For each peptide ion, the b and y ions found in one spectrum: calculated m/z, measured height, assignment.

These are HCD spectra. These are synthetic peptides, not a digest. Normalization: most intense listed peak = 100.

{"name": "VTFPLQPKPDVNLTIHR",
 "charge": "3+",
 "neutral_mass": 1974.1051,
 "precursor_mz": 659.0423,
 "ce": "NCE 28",
 "mz_array": [175.119,201.123,312.178,320.200,377.222,425.262,526.310,532.796,596.844,639.394,645.370,709.399,753.437,765.941,814.468,852.505,888.002,938.526,1064.585,1289.732],
 "intensity_array": [5,16,2,1,2,4,11,9,3,4,25,6,5,11,100,3,45,16,15,14],
 "annotation": ["y1+","b2+","y2+","y5++","y6++","y3+","y4+","y9++","y10++","y5+","y11++","y12++","y6+","y13++","y14++","y7+","y15++","y16++","y9+","y11+"]}

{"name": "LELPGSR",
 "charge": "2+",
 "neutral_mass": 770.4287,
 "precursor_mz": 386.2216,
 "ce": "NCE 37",
 "mz_array": [175.119,208.616,243.134,262.151,319.172,416.225,529.309,658.352],
 "intensity_array": [21,18,49,3,14,100,34,13],
 "annotation": ["y1+","y4++","b2+","y2+","y3+","y4+","y5+","y6+"]}

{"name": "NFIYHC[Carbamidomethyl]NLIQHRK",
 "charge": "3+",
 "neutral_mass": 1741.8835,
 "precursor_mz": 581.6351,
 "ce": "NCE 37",
 "mz_array": [147.113,262.119,303.214,341.211,375.203,534.790,568.331,603.320,675.325,681.415,684.851,741.393,794.500,835.356,908.542,949.398,1068.573,1205.632],
 "intensity_array": [17,46,19,5,20,10,100,85,5,49,39,15,25,7,47,10,81,15],
 "annotation": ["y1+","b2+","y2+","y5++","b3+","y8++","y4+","y9++","b5+","y5+","y10++","y11++","y6+","b6+","y7+","b7+","y8+","y9+"]}

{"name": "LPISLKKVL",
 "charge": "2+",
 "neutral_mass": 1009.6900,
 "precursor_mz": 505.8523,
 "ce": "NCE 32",
 "mz_array": [132.102,211.144,231.170,324.228,344.242,359.265,390.771,400.784,411.260,440.305,449.310,487.360,524.344,600.444,687.476,800.560,879.603,897.613],
 "intensity_array": [6,28,6,2,3,9,2,7,4,16,100,6,2,4,31,18,3,10],
 "annotation": ["y1+","b2+","y2+","b3+","y6++","y3+","b7++","y7++","b4+","b8++","y8++","y4+","b5+","y5+","y6+","y7+","b8+","y8+"]}

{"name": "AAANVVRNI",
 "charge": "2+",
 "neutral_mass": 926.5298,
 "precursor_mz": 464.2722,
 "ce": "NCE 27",
 "mz_array": [132.102,143.081,214.119,246.145,300.695,328.162,357.716,393.235,398.725,402.246,427.230,501.314,600.383,682.399,714.426,785.463,796.442,856.500],
 "intensity_array": [5,58,19,3,1,11,3,3,1,33,11,100,49,6,72,73,9,9],
 "annotation": ["y1+","b2+","b3+","y2+","y5++","b4+","y6++","y7++","b8++","y3+","b5+","y4+","y5+","b7+","y6+","y7+","b8+","y8+"]}

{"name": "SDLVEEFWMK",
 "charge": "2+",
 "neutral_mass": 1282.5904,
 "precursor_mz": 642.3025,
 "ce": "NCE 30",
 "mz_array": [147.113,203.066,278.153,316.150,415.219,464.233,484.731,541.273,544.261,611.301,673.304,740.344,869.386,968.455,1081.539,1196.566],
 "intensity_array": [9,22,13,59,7,15,2,2,2,18,1,22,100,59,15,2],
 "annotation": ["y1+","b2+","y2+","b3+","b4+","y3+","y7++","y8++","b5+","y4+","b6+","y5+","y6+","y7+","y8+","y9+"]}